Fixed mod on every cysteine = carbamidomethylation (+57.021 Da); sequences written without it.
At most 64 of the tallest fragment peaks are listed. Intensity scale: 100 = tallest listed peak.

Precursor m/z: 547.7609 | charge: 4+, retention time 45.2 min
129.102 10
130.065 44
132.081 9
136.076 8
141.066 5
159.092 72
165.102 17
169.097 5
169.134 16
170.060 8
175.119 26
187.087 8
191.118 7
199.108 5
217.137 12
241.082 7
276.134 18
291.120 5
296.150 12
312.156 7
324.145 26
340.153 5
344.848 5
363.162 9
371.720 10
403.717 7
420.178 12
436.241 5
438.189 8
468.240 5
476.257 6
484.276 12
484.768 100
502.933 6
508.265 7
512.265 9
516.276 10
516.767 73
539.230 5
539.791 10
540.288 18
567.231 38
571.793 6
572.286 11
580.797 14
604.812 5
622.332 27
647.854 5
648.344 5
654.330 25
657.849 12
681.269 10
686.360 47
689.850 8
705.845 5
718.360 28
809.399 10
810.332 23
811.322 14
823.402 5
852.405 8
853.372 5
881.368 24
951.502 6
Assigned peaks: y1 +R (175.119); y6^2 (403.717); y7^2 +Q[Deamidated] (468.240); y8^2 +P (516.767); y8^3 (344.848); y9^2 +Q (580.797); y10^2 +F (654.330); y11^2 +A (689.850); y12^2 +G (718.360); b2 +HW (324.145); b3 +N (438.189); b4 +E (567.231); b6 +WG (810.332); b7 +A (881.368); y6-64^2 (371.720); y7-64^2 (436.241); y8-64^2 (484.768); y9-18^2 (571.793); y9-17^2 (572.286); y10-64^2 (622.332); y11-64^2 (657.849); y12-64^2 (686.360); b3-18 (420.178); a2 (296.150); a7 (853.372); int. FQ (276.134); W immonium (159.092)
Leading candidate: HWNEWGAFQPQ[Deamidated]M[Oxidation]QSLRR
Posterior probability: 85%
Other candidates: HWNEWGAFQPQM[Oxidation]Q[Deamidated]SLRR (prob. 15%)
Localization is not certain.
Modifications: deamidation on Q11 and oxidation on M12 | Formula: C97H138N30O27S | Intensity explained: 65% | Bond coverage: 11 of 16 | Protein match: Beta-crystallin B1 (CRYBB1, P53674) | Position in protein: 215-231 | Protein's organism: Homo sapiens | Neutral mass: 2187.014 Da

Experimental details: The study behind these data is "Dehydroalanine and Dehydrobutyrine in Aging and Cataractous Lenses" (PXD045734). Sample: Homo sapiens. Sample conditions: material: lens fiber cells; extract: urea-insoluble fraction; lens region: cortex. Enzyme used for proteolysis: trypsin. How were the spectra acquired? On Q Exactive, using HCD.